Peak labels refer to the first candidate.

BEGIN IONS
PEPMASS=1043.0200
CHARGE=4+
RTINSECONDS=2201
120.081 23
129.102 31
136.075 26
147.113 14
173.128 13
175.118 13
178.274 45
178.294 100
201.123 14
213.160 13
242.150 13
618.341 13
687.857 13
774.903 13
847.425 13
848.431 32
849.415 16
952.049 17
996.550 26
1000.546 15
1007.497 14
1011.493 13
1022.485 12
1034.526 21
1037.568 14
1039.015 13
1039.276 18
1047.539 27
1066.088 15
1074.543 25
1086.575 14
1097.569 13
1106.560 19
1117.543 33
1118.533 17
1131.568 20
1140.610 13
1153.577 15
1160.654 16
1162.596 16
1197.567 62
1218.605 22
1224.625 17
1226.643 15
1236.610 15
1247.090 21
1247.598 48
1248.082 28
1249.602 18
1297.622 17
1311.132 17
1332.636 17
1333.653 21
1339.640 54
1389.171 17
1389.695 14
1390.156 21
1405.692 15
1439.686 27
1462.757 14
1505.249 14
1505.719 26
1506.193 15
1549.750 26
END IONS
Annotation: 175.12 (y1+) | 848.43 (y6+) | 1117.54 (y9+) | 1332.64 (y11+) | 1197.57 (y20++) | 1247.09 (y21++) | 1311.13 (y22++) | 1339.64 (y23++) | 1389.17 (y24++) | 1439.69 (y25++) | 201.12 (b2+) | 1047.54 (b9+) | 1160.65 (b10+) | 774.90 (b14++) | 687.86 (b12-H2O++) | 173.13 (a2+) | 120.08 (imm F) | 136.08 (imm Y) | 1247.60 (y21++ isotope)
Candidate: ISKQEAYNLLMTVGQVC(cam)SFLVRPSDNTPGDYSLYFR - good
Calculated monoisotopic mass: 4168.0398 Da | Intensity explained: 35% | Bonds covered: 13 of 35 | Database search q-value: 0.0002 | Protein: Ras GTPase-activating protein 1 (Rasa1, E9PYG6) | Taxon: Mus musculus | Neutral mass: 4168.051 Da

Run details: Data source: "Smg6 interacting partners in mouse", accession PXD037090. Sample organism: Mus musculus. Sample details: material: chromatoid body from testis; genotype: control (Smg6 floxed, Ngn3-Cre negative); extract: DDX4 immunoprecipitation (chromatoid body isolation). Protease for the digest: trypsin. Instrument used: LTQ Orbitrap Elite. Fragmentation used: HCD.